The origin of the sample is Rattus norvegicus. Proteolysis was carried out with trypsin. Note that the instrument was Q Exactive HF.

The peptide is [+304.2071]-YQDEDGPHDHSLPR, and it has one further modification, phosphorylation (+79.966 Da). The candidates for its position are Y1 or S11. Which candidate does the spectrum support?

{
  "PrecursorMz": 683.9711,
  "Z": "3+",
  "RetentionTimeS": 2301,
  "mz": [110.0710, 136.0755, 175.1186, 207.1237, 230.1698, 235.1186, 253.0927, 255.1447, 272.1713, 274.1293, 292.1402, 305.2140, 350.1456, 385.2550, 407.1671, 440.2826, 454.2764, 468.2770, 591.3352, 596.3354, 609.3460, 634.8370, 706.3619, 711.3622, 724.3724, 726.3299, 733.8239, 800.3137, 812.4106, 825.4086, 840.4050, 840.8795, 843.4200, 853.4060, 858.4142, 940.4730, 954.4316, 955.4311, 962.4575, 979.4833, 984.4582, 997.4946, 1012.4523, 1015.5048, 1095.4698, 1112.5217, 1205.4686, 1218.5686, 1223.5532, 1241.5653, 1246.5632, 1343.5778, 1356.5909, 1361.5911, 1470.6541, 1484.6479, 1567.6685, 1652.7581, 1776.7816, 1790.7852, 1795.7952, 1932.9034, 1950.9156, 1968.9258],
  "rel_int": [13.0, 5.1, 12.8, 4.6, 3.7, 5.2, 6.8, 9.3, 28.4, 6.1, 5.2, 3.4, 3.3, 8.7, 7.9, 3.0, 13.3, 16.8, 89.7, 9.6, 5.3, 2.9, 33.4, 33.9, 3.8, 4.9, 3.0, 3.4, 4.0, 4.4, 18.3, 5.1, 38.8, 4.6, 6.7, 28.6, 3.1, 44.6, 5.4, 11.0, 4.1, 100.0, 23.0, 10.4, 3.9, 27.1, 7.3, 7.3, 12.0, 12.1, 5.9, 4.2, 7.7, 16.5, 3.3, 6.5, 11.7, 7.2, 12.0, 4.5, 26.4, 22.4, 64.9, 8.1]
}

Site = S11; peptide = [+304.2071]-YQDEDGPHDHS[+79.9663]LPR. Take b3 at 711.3622, b5 at 955.4311 and b6 at 1012.4523: this evidence fits S11 and not Y1.

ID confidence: high
Fragment assignments: 997.4946 y9-H3PO4, 591.3352 y5-H3PO4, 955.4311 b5, 843.4200 y7-H3PO4, 711.3622 b3, 706.3619 y6-H3PO4, 940.4730 y8-H3PO4, 272.1713 y2, 1112.5217 y10-H3PO4, 1012.4523 b6, 840.4050 b4, 468.2770 b1, 1361.5911 b9, 454.2764 y4-H3PO4, 110.0710 imm H, 175.1186 y1, 1241.5653 y11-H3PO4, 1567.6685 b11-H3PO4, 596.3354 b2, 255.1447 y2-NH3, 385.2550 y3, 407.1671 int DGPH, 1356.5909 y12-H3PO4, 1218.5686 a8, 253.0927 int HD, 1484.6479 y13-H3PO4, 1246.5632 b8, 235.1186 int PH, 292.1402 int GPH, 136.0755 imm Y, 840.8795 b12-H3PO4++, 207.1237 int PH-CO, 1343.5778 b9-H2O, 984.4582 a6, 812.4106 a4, 1095.4698 y9, 305.2140 whole tag, 350.1456 int PHD, 440.2826 a1